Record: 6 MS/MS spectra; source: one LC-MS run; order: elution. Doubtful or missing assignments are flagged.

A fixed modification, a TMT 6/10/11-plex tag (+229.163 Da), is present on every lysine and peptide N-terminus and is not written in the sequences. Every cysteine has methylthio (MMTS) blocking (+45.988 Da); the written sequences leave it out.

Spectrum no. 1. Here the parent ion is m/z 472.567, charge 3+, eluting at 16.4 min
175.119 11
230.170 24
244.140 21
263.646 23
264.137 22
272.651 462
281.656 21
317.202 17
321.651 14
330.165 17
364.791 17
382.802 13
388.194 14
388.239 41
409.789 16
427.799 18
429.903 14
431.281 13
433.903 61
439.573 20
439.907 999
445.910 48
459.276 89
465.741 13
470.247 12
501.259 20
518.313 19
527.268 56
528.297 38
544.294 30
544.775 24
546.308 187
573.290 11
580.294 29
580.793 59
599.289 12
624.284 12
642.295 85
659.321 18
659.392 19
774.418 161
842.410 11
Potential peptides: {"SAASIDGSRS(+79.97)R": 0.65, "SAASIDGS(+79.97)RSR": 0.30}
Explained peaks, taking the likeliest candidate: 175.119 is y1, 230.170 is intact tag, 244.140 is y2-H3PO4, 272.651 is y5-H3PO4²⁺, 317.202 is b1, 330.165 is y6-H3PO4²⁺, 388.239 is b2, 431.281 is a3, 439.907 is parent-H3PO4³⁺, 459.276 is b3, 465.741 is y9-H3PO4²⁺, 501.259 is y10-H3PO4²⁺, 518.313 is a4, 528.297 is b4-H2O, 544.294 is y5-H3PO4, 546.308 is b4, 659.321 is y6-H3PO4, 659.392 is b5, 774.418 is b6

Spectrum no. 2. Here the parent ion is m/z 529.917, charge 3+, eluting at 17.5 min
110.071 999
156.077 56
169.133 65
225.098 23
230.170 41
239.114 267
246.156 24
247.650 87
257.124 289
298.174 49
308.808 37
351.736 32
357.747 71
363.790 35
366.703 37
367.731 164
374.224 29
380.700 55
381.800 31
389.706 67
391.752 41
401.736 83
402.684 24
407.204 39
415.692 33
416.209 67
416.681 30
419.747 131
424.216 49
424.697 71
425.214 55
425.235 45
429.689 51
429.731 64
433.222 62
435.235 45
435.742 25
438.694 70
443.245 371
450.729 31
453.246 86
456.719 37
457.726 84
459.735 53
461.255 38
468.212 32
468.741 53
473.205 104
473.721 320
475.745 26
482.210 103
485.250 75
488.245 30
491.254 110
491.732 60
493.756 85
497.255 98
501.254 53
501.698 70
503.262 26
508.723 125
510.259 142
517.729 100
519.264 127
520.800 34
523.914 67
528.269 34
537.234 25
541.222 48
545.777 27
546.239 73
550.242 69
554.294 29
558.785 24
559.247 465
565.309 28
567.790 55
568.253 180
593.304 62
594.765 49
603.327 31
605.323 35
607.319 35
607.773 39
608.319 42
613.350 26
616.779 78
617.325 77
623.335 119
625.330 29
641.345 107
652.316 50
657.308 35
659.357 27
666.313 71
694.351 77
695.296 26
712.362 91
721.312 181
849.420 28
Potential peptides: {"GSS(+79.97)PTHSATPVHT": 0.98}
Calculated monoisotopic mass: 1586.7293 Da | Matched intensity: 59% | Specificity: one end was not made by the enzyme
Explained peaks: 110.071 is imm H, 225.098 is internal HS, 230.170 is intact tag, 239.114 is y2-H2O, 257.124 is y2, 298.174 is internal TPV, 374.224 is b2, 389.706 is b6-H3PO4²⁺, 416.209 is y8-H2O²⁺, 425.214 is y8²⁺, 429.689 is b6-H2O²⁺, 433.222 is b7-H3PO4²⁺, 435.235 is y4-H2O, 438.694 is b6²⁺, 443.245 is b3-H3PO4, 453.246 is y4, 468.741 is b8-H3PO4²⁺, 473.205 is b7-H2O²⁺, 482.210 is b7²⁺, 497.255 is parent-H3PO4³⁺, 508.723 is b8-H2O²⁺, 517.729 is b8²⁺, 519.264 is b9-H3PO4²⁺, 523.914 is parent-H2O³⁺, 541.222 is b3, 554.294 is y5, 559.247 is b9-H2O²⁺, 567.790 is b10-H3PO4²⁺, 568.253 is b9²⁺, 607.319 is y6-H2O, 616.779 is b10²⁺, 617.325 is b11-H3PO4²⁺, 625.330 is y6, 641.345 is b5-H3PO4, 657.308 is b11-H2O²⁺, 666.313 is b11²⁺, 694.351 is y7-H2O, 712.362 is y7, 721.312 is b5-H2O, 849.420 is y8

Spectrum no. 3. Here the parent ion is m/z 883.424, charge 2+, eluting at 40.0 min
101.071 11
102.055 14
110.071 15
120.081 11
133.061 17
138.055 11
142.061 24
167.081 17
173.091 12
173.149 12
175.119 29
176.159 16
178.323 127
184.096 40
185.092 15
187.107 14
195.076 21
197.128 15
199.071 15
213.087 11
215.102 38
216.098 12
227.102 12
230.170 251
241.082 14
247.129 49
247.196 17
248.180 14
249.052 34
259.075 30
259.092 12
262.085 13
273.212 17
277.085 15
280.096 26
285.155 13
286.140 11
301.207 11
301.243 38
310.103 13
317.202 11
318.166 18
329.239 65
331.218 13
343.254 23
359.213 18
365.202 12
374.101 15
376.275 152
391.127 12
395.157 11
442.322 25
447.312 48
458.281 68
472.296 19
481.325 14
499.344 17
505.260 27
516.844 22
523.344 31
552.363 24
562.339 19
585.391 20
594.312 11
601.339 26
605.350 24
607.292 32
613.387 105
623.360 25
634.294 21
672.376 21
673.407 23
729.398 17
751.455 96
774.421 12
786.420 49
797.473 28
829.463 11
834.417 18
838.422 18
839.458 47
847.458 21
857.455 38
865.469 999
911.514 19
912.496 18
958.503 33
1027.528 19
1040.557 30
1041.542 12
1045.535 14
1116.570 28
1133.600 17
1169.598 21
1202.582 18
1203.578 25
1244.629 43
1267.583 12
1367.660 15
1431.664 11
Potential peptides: {"LEEAGGATSAQIEM(+15.99)N": 0.90}
Calculated monoisotopic mass: 1764.8403 Da | Matched intensity: 19% | Specificity: one end was not made by the enzyme
Explained peaks: 101.071 is imm Q, 102.055 is imm E, 133.061 is y1, 216.098 is y2-CH4SO, 230.170 is intact tag, 262.085 is y2-H2O, 280.096 is y2, 343.254 is b1, 391.127 is y3-H2O, 472.296 is b2, 601.339 is b3, 672.376 is b4, 729.398 is b5, 786.420 is b6, 829.463 is a7, 857.455 is b7, 958.503 is b8, 1027.528 is b9-H2O, 1045.535 is b9, 1116.570 is b10, 1244.629 is b11

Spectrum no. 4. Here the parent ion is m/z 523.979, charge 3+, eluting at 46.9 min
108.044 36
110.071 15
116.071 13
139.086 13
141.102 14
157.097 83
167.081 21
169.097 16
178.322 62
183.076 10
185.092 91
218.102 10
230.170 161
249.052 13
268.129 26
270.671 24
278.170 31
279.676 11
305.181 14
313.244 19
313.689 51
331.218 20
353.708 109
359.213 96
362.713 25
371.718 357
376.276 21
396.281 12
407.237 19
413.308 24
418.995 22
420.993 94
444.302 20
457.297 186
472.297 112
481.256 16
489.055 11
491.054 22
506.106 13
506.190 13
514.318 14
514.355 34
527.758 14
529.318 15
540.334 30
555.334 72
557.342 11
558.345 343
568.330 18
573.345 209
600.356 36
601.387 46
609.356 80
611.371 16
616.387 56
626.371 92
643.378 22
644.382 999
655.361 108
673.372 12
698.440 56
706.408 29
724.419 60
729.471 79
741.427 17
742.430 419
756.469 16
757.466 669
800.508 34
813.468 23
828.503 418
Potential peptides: unassigned

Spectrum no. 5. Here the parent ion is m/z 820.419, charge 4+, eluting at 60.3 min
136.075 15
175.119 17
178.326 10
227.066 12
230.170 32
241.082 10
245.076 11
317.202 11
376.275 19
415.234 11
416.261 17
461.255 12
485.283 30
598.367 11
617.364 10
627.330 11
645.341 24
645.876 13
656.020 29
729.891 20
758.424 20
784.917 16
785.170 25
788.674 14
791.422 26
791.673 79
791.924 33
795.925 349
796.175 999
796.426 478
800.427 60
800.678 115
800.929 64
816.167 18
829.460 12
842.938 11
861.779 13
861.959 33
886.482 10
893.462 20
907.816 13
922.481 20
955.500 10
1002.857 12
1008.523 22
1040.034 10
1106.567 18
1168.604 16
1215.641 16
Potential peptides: {"SSGPSLAGTVESRPQ(+0.98)TPLSEAS(+79.97)GRLSALGR": 0.90}
Calculated monoisotopic mass: 3277.6507 Da | Matched intensity: 76%
Explained peaks: 175.119 is y1, 230.170 is intact tag, 317.202 is b1, 416.261 is y4, 461.255 is b3, 485.283 is y5-H2O, 598.367 is y6-H2O, 627.330 is b5-H2O, 645.341 is b5, 729.891 is b13²⁺, 758.424 is b6, 795.925 is parent-H3PO4⁴⁺, 796.175 is parent-H3PO4⁴⁺+i, 796.426 is parent-H3PO4⁴⁺+2i, 816.167 is parent-NH3⁴⁺, 829.460 is b7, 842.938 is b15²⁺, 861.959 is y17-H3PO4²⁺, 886.482 is b8, 893.462 is b16²⁺, 1106.567 is b20²⁺, 1215.641 is b11

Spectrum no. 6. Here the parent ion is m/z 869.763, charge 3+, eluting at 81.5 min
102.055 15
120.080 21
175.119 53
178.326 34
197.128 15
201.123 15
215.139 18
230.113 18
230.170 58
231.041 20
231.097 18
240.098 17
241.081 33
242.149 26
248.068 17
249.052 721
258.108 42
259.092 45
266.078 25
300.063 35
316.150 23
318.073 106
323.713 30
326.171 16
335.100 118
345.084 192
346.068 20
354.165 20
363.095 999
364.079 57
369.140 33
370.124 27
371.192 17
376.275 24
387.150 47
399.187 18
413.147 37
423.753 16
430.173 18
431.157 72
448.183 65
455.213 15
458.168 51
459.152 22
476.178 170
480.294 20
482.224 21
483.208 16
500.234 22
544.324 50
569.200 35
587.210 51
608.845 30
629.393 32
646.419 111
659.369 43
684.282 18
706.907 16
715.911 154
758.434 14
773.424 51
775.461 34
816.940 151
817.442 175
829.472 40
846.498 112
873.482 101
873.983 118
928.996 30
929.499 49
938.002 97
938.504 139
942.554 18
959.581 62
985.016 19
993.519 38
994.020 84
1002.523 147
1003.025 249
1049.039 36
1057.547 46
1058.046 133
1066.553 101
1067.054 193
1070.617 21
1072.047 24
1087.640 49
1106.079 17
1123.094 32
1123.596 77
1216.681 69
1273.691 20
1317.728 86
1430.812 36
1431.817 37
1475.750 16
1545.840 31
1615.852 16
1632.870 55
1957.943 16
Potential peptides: no confident match

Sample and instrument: Sample species: Mus musculus. Conditions of this sample: strain: C57BL/6J; material: quadriceps muscle; extract: TiO2 phosphopeptide enrichment (acetyl-lysine flow-through); sex: female; mixed groups: young, aged, aged + Corylin, pooled reference. The digesting enzyme was trypsin. Data were collected on Orbitrap Fusion Lumos.